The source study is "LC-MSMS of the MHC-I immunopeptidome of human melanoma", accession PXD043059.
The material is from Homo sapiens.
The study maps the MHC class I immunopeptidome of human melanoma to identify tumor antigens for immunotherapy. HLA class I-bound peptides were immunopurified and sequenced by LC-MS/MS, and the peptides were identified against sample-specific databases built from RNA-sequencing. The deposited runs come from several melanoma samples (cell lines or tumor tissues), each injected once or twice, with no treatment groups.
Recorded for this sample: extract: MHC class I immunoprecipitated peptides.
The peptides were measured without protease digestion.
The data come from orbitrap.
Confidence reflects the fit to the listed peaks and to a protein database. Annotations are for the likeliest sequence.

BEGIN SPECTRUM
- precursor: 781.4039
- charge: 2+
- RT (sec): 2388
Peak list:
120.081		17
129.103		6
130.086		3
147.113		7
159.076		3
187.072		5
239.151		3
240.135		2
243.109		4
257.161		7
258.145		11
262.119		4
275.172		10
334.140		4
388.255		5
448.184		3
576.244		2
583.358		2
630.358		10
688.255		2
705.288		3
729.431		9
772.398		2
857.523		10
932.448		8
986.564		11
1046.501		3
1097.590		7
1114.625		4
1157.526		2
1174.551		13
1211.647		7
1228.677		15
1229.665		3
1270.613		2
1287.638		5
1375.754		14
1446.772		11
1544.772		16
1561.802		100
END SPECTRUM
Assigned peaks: 1561.80 is prec | 120.08 is imm F | 1228.68 is y(10) | 1174.55 is b(10) | 986.56 is y(8) | 258.15 is y(2)-NH3 | 1446.77 is y(12) | 857.52 is y(7) | 275.17 is y(2) | 630.36 is y(5) | 729.43 is y(6) | 932.45 is b(8) | 1211.65 is y(10)-NH3 | 257.16 is y(2)-H2O | 147.11 is y(1) | 1097.59 is y(9)-NH3 | 129.10 is y(1)-H2O | 187.07 is b(2) | 1287.64 is b(11) | 388.26 is y(3) | 262.12 is internal FN | 334.14 is b(3) | 1114.63 is y(9) | 243.11 is internal NQ | 705.29 is b(6) | 130.09 is y(1)-NH3 | 1046.50 is b(9) | 159.08 is a(2) | 448.18 is b(4) | 1157.53 is b(10)-NH3 | 688.26 is b(6)-NH3 | 1270.61 is b(11)-NH3 | 576.24 is b(5) | 772.40 is prec-H2O^2
Proposed sequence: DAFNQEKVNQIQK
Posterior probability: 0.99
Mods: none | Elemental formula: C67H108N20O23 | Calculated mass: 1560.7896 Da | Precursor error: +2.3 ppm | Matched intensity: 89% | Cleavages seen: 12 of 12 | Taxon: Homo sapiens